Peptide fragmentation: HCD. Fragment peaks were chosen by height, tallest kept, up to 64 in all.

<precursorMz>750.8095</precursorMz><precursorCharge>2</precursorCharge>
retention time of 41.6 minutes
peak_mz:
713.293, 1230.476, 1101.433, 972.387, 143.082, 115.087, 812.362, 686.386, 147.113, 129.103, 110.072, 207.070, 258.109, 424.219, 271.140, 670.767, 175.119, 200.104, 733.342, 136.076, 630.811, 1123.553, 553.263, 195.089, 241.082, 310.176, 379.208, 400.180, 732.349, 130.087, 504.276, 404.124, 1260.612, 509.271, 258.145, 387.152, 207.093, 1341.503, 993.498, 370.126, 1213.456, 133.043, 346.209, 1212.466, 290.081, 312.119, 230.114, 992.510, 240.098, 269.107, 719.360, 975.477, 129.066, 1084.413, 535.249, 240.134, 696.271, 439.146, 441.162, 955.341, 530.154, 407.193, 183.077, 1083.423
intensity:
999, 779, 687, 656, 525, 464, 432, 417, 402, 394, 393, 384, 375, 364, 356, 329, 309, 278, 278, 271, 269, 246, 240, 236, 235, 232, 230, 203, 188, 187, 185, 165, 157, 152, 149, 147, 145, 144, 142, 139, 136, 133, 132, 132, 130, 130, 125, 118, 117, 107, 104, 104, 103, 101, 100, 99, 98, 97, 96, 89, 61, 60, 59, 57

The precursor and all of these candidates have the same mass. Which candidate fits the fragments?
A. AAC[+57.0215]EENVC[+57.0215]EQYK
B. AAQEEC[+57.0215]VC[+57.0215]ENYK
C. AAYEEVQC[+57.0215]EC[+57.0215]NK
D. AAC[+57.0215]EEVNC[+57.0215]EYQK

Best fit: B

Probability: 99%
Ions assigned:
115.087,a_2
129.103,y_1-H2O
130.087,y_1-NH3
133.043,imm C(cam)
136.076,imm Y
143.082,b_2
147.113,y_1
200.104,int AQ
230.114,int QE-CO
240.098,int QE-H2O
258.109,int QE
271.140,b_3
290.081,int EC[+57.0215]
310.176,y_2
387.152,int QEE
400.180,b_4
404.124,int C[+57.0215]EN
407.193,y_3-NH3
424.219,y_3
535.249,y_4-H2O
553.263,y_4
670.767,y_10-H2O++
696.271,y_5-NH3
713.293,y_5
812.362,y_6
972.387,y_7
1083.423,y_8-H2O
1084.413,y_8-NH3
1101.433,y_8
1212.466,y_9-H2O
1213.456,y_9-NH3
1230.476,y_9
1341.503,y_10-NH3